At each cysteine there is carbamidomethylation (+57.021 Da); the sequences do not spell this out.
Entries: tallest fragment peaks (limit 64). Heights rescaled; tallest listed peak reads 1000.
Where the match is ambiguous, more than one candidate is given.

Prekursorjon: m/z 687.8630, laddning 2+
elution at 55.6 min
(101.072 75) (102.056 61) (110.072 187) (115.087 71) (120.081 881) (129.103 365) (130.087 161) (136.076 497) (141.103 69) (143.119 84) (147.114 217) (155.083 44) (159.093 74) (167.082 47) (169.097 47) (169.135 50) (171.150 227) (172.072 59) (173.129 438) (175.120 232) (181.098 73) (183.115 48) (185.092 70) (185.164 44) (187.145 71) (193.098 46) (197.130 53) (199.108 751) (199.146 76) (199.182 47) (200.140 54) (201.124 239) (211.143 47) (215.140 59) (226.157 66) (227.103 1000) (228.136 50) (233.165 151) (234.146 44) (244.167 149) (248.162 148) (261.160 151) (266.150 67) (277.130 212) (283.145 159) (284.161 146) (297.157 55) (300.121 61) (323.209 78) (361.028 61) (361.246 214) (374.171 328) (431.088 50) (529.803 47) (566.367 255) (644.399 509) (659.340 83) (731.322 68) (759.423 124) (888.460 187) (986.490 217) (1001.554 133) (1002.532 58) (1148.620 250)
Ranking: {"PEFLEDPSVLTK": 0.99}
Chemical formula: C63H99N13O21 | Calculated monoisotopic mass: 1373.7078 Da | Explained intensity: 59% | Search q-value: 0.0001 | Source protein: Lamina-associated polypeptide 2, isoform alpha (TMPO, P42166) | Position in protein: 2-13 | Organism: Homo sapiens | Precursor neutral mass: 1373.711 Da | Order taken from the database: P1-E2, P7-V9
Peak labels:
102.056  imm(E)
120.081  imm(F)
129.103  y1-H2O
130.087  y1-NH3
147.114  y1
167.082  int PS-H2O
185.092  int PS
187.145  int LT-CO
197.130  int LT-H2O
199.108  a2
215.140  int LT
227.103  b2
233.165  int FL-CO
248.162  y2
261.160  int FL
266.150  int PSV-H2O
284.161  int PSV
300.121  int DPS
361.246  y3
374.171  b3
644.399  y6
731.322  b6
759.423  y7
888.460  y8
1001.554  y9
1148.620  y10

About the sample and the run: Biological source: Homo sapiens. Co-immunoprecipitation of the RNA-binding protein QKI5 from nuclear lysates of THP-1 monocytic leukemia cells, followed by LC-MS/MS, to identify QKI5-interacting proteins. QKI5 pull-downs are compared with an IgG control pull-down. Sample conditions: strain: THP-1; material: nuclear lysate; treatment: anti-QKI5 immunoprecipitation. The digesting enzyme was trypsin. Instrument = Q Exactive; fragmentation = HCD.